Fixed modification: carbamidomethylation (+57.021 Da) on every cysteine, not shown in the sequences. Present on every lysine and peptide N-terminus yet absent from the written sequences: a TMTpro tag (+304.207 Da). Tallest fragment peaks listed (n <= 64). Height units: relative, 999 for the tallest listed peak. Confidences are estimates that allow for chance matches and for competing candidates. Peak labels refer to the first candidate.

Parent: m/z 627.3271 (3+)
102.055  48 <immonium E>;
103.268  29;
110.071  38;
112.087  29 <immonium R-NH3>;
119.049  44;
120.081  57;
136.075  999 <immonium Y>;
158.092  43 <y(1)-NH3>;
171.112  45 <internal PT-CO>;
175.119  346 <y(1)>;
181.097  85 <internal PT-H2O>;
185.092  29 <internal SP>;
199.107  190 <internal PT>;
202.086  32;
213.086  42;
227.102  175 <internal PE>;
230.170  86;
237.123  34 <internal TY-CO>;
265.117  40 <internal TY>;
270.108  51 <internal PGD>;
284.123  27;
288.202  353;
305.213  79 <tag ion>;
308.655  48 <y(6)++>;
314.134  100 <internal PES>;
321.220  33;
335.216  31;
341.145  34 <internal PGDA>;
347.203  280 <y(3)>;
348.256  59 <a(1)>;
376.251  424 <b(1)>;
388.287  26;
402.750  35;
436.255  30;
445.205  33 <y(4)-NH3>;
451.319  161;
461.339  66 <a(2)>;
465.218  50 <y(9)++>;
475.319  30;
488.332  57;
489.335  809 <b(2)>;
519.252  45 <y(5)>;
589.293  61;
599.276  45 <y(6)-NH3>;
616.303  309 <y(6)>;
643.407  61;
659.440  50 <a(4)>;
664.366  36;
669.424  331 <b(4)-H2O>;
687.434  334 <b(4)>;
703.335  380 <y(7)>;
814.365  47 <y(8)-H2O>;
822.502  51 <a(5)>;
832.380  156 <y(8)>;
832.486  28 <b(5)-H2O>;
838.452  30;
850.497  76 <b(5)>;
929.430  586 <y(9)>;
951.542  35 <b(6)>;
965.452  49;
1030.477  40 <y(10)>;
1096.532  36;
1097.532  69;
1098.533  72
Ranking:
1. ALPTYTPESPGDATR (confidence 0.99)
Elemental formula: C76[13C]7H131N19[15N]2O28 | Precursor error: -2.8 ppm | Matched intensity: 81% | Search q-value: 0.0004 | Order taken from the database: P3-T4, G11-D12, A13-T14

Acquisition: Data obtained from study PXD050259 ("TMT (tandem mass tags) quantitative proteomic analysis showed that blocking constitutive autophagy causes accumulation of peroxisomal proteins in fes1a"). Sample species: Arabidopsis thaliana. Nine-day-old seedlings were lysed in SDT buffer, digested with trypsin by FASP, and 100 µg peptides per sample were TMT-labelled. The pooled peptides were fractionated and analysed by LC-MS/MS on a Q Exactive HF. Recorded for this sample: material: seedlings; medium: MS solid medium. Peptides were generated by digestion with trypsin. Instrument: Q Exactive HF (fragmentation by HCD).